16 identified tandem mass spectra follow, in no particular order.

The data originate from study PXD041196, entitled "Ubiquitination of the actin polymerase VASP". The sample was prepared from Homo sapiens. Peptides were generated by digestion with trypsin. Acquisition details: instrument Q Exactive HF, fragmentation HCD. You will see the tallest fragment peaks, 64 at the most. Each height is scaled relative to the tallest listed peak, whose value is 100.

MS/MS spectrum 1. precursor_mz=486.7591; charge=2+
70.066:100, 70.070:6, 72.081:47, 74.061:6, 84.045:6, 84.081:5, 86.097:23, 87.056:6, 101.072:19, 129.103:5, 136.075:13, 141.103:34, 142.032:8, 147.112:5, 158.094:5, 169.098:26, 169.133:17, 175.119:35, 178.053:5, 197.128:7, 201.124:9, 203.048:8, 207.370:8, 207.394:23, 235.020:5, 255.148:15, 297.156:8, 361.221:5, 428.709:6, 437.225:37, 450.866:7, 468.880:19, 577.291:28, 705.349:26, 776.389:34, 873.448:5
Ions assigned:
imm(P)	70.066
imm(V)	72.081
imm(E-18)	84.045
imm(Q)	101.072
int PA-28	141.103
y1-17	158.094
int PA	169.098
a2	169.133
y1	175.119
b2	197.128
int PAQ	297.156
y3	361.221
y8-17^2	428.709
y8^2	437.225
y5	577.291
y6	705.349
y7	776.389
y8	873.448
Peptide: VPAQSESVR
ID confidence: 99%

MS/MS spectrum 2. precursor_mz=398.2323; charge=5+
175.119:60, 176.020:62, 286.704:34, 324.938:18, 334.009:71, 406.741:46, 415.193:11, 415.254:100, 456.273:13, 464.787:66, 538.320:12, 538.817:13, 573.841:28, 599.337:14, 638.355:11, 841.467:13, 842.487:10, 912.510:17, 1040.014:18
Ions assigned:
y1	175.119
y4^2	286.704
y6-17^2	406.741
y6^2	415.254
y7-17^2	456.273
y7^2	464.787
y8^2	538.320
y8^2+i	538.817
y9^2	573.841
b5	599.337
y10^2	638.355
b7	841.467
b8	912.510
Peptide: VKEEIIEAFVQELRKR
ID confidence: 99%

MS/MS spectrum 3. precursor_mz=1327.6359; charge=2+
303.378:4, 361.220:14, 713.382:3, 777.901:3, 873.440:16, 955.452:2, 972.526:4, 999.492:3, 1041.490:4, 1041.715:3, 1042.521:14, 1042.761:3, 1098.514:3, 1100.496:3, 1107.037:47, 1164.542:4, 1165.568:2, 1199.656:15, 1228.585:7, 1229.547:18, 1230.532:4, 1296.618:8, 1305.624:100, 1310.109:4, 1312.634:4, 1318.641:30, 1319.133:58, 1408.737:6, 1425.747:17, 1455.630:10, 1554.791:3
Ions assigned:
y3	361.220
y13^2	713.382
y14^2	777.901
y8	873.440
y9	972.526
y19^2	1042.521
y20-17^2	1098.514
b10	1100.496
y20^2	1107.037
y21^2	1164.542
y11	1199.656
y22^2	1228.585
b11	1229.547
precursor-18^2	1318.641
precursor-17^2	1319.133
y13-17	1408.737
y13	1425.747
b13	1455.630
y14	1554.791
Peptide: TPKDESANQEEPEARVPAQSESVR
ID confidence: 90%

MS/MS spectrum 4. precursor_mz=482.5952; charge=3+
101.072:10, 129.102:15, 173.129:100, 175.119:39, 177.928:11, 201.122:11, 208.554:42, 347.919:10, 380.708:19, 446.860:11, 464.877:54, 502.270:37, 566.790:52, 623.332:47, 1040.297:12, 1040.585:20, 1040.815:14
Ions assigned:
a2	173.129
y1	175.119
b2	201.122
y6^2	380.708
y8^2	502.270
y9^2	566.790
y10^2	623.332
Peptide: SLIEKDVNRTDR
ID confidence: 90%

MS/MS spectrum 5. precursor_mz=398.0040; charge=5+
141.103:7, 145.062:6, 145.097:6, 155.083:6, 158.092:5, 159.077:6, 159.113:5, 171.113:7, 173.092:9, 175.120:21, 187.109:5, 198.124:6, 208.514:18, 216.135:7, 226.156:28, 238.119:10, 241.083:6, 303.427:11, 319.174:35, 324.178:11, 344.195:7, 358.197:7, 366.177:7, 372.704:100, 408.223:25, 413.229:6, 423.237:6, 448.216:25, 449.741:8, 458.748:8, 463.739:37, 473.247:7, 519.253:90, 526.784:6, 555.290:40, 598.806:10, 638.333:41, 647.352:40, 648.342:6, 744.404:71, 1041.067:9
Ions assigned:
int SG	145.062
int TA-28	145.097
int GP	155.083
y1-17	158.092
int AS	159.077
a2	159.113
int TA	173.092
y1	175.120
b2	187.109
int SK-18	198.124
int SK	216.135
int PK	226.156
y3	319.174
y6^2	324.178
int SKQ	344.195
y7^2	372.704
y8^2	408.223
y4	448.216
y9-18^2	449.741
y9^2	458.748
y5	519.253
y11-18^2	526.784
y12-18^2	555.290
y13-18^2	598.806
y6	647.352
y7	744.404
Peptide: VSKQEEASGGPTAPKAESGR
ID confidence: 90%

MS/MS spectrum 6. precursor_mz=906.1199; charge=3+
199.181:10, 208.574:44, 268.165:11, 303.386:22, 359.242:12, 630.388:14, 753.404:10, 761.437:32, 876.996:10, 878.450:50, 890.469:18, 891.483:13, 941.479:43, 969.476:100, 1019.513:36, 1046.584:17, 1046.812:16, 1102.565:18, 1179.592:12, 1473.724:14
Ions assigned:
int GPL	268.165
y3	359.242
y6	630.388
y7	761.437
y8	890.469
a10	941.479
b10	969.476
y9	1019.513
b12	1179.592
y15-64	1473.724
Peptide: TDTGRGNGPLPLGGSGLM(+15.99)EEMSALLAR
ID confidence: 90%

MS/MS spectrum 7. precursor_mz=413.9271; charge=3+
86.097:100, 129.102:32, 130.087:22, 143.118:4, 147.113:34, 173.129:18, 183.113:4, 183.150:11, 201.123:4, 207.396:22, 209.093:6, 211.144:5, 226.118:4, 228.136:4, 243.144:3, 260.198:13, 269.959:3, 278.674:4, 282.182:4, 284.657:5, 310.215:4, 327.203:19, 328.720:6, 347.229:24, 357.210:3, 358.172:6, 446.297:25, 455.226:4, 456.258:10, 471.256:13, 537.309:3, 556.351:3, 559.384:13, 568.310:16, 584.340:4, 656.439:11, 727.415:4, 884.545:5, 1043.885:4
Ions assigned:
imm(L/I)	86.097
y1-18	129.102
y1-17	130.087
y1	147.113
int SI-28	173.129
int SI-18	183.113
int LP-28	183.150
int SI	201.123
int LP	211.144
b2	228.136
int NK	243.144
y2	260.198
int PLV	310.215
y6^2	328.720
y3	347.229
int KDL	357.210
int NKD	358.172
y4	446.297
b4	471.256
y5	559.384
b5	584.340
y6	656.439
y8	884.545
Peptide: INKDLPLVSIK
ID confidence: 99%

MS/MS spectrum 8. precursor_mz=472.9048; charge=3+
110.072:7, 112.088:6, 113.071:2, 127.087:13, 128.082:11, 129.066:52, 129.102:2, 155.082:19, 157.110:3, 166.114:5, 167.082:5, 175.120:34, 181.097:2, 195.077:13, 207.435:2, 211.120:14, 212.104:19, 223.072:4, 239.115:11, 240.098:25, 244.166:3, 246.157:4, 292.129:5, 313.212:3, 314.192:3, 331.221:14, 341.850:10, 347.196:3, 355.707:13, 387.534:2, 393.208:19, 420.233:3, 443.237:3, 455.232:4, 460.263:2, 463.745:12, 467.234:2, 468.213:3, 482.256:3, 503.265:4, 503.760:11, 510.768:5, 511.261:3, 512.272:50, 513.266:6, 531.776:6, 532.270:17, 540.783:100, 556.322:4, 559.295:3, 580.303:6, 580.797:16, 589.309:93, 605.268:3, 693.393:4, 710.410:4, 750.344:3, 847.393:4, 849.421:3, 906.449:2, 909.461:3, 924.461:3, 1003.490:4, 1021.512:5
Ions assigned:
imm(H)	110.072
imm(R-17)	112.088
int PG-28	127.087
int PG	155.082
y1-18	157.110
y2^2	166.114
y1	175.120
a2	212.104
b2-17	223.072
b2	240.098
y2-18	313.212
y2-17	314.192
y2	331.221
y5-17^2	347.196
y5^2	355.707
y10^3	393.208
y6^2	420.233
y3-17	443.237
y7-17^2	455.232
y3	460.263
y7^2	463.745
precursor-17^3	467.234
int PGPSE	468.213
y8-18^2	503.265
y8-17^2	503.760
y8^2	512.272
y9-18^2	531.776
y9-17^2	532.270
y9^2	540.783
y4-17	556.322
y10-18^2	580.303
y10-17^2	580.797
y10^2	589.309
int PGPSEH	605.268
y5	710.410
y7-17	909.461
Peptide: (-17.03)-QQPGPSEHIERR
ID confidence: 99%

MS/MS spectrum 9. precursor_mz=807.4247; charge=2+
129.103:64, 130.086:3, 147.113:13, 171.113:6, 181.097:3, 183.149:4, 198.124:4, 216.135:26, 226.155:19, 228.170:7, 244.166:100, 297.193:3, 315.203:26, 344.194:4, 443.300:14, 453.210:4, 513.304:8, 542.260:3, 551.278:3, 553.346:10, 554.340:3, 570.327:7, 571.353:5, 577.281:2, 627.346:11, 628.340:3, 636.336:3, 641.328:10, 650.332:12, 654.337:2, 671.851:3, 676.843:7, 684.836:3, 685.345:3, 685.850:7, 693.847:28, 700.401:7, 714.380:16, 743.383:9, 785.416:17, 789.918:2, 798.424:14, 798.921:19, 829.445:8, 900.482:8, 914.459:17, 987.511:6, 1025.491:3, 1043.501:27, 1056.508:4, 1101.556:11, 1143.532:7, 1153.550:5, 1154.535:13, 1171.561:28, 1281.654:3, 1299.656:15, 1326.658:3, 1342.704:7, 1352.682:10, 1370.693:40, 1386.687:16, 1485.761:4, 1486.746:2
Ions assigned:
y1-18	129.103
y1-17	130.086
y1	147.113
int SK-18	198.124
int SK	216.135
y2-18	226.155
b2	228.170
y2	244.166
b3-18	297.193
b3	315.203
int SKQ	344.194
b4	443.300
y5	513.304
b11^2	551.278
b5-18	553.346
y6	570.327
b5	571.353
y12-18^2	577.281
y7	627.346
b13-18^2	641.328
b13^2	650.332
b14-18^2	676.843
y14-18^2	684.836
b14^2	685.850
y14^2	693.847
b6	700.401
y8	714.380
y15^2	743.383
y9	785.416
precursor-18^2	798.424
precursor-17^2	798.921
b7	829.445
b8	900.482
y10	914.459
b9	987.511
y11-18	1025.491
y11	1043.501
b11	1101.556
y12-18	1153.550
y12-17	1154.535
y12	1171.561
b13-18	1281.654
b13	1299.656
a14	1342.704
b14-18	1352.682
b14	1370.693
y14	1386.687
y15	1485.761
Peptide: KVSKQEEASGGPTAPK
ID confidence: 99%

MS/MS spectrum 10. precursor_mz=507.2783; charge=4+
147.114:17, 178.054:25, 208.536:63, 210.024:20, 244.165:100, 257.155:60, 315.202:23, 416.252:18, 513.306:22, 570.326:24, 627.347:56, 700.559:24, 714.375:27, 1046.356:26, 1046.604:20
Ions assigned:
y1	147.114
y2	244.165
y5^2	257.155
y3	315.202
y5	513.306
b12^2	627.347
Peptide: AAKRPRGSRGSEPYTPAPK
ID confidence: 90%

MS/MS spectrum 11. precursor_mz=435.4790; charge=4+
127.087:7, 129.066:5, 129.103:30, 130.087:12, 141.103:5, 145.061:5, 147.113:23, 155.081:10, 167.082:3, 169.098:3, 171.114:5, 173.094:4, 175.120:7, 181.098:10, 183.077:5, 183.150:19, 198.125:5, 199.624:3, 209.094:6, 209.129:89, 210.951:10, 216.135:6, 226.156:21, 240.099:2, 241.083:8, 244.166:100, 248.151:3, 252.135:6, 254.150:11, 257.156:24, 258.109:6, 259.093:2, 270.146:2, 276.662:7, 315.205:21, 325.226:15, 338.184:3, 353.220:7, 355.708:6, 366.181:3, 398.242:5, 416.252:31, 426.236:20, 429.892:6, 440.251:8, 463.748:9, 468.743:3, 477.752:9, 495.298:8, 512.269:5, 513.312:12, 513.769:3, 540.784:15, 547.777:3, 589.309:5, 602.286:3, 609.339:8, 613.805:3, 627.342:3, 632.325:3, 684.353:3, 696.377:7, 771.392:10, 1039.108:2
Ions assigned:
y1-18	129.103
y1-17	130.087
y1	147.113
b2-18	198.125
b4-18^2	199.624
b2	216.135
b5-18^2	248.151
b5^2	257.156
b3	315.205
b4-18	398.242
b4	416.252
b5-18	495.298
b11^2	589.309
y11^2	613.805
Peptide: KSVTPKNSYATTAENK
ID confidence: 90%

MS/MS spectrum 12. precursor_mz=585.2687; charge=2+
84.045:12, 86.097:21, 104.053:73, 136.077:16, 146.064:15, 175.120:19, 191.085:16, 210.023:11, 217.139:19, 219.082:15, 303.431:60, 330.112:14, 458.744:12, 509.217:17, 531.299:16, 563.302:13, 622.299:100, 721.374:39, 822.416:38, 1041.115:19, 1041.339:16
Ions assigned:
imm(E-18)	84.045
imm(L/I)	86.097
imm(M)	104.053
y1	175.120
a2	191.085
b2	219.082
b3-18	330.112
y4	509.217
y5	622.299
y6	721.374
y7	822.416
Peptide: MSETVIC(+57.02)SSR
ID confidence: 99%

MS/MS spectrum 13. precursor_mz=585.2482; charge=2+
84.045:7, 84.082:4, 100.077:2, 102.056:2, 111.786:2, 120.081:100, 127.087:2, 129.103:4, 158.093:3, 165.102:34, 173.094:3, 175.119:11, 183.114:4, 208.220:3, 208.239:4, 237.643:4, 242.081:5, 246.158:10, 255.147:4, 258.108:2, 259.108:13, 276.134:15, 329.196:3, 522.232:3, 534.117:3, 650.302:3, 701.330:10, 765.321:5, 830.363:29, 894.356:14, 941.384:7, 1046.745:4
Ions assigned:
imm(E-18)	84.045
imm(E)	102.056
imm(F)	120.081
y1-17	158.093
y1	175.119
y2	246.158
int QE	258.108
b2-17	259.108
b2	276.134
y3-64	329.196
y4	522.232
y5	650.302
y6	765.321
y7-64	830.363
y7	894.356
Peptide: FQEDQEM(+15.99)AR
ID confidence: 99%

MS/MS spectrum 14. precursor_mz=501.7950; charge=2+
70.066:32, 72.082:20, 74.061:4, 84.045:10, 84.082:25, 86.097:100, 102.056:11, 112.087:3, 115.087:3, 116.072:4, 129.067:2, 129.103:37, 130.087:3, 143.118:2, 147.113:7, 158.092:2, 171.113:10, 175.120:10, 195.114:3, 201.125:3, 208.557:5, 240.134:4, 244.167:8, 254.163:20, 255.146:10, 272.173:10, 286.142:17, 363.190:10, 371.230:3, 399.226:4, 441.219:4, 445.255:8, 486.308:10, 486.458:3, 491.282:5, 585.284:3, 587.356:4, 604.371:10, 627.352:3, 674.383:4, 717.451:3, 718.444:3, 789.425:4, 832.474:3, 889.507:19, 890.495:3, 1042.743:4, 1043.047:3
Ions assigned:
imm(E-18)	84.045
imm(K-17)	84.082
imm(L/I)	86.097
imm(E)	102.056
y1-18	129.103
y1-17	130.087
a2	143.118
y1	147.113
b2	171.113
b3	286.142
y3	363.190
a4	371.230
b4	399.226
y8^2	445.255
y4	491.282
y5	604.371
y6	717.451
y7	832.474
y8	889.507
Peptide: IGDIIKSEK
ID confidence: 99%

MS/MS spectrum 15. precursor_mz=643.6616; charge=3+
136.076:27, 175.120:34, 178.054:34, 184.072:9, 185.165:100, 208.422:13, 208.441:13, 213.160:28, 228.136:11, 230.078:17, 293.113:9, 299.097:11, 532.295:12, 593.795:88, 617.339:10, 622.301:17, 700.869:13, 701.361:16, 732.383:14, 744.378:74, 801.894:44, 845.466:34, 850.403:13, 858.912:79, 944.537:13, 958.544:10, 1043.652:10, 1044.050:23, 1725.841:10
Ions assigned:
y1	175.120
a2	185.165
b2	213.160
int LN	228.136
int ND	230.078
y5	532.295
y11^2	593.795
y14^2	744.378
y15^2	801.894
y16-17^2	850.403
y16^2	858.912
Peptide: VLNDSLTPEIEADRSGGR
ID confidence: 90%

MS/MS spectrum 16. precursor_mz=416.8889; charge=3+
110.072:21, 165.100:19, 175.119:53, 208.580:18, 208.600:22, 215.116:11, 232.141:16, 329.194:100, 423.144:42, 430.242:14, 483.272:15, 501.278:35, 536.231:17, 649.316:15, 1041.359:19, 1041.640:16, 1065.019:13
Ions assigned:
y3^2	165.100
y1	175.119
y2-17	215.116
y2	232.141
y3	329.194
Peptide: (+42.01)-MELRKYGPGR
ID confidence: 90%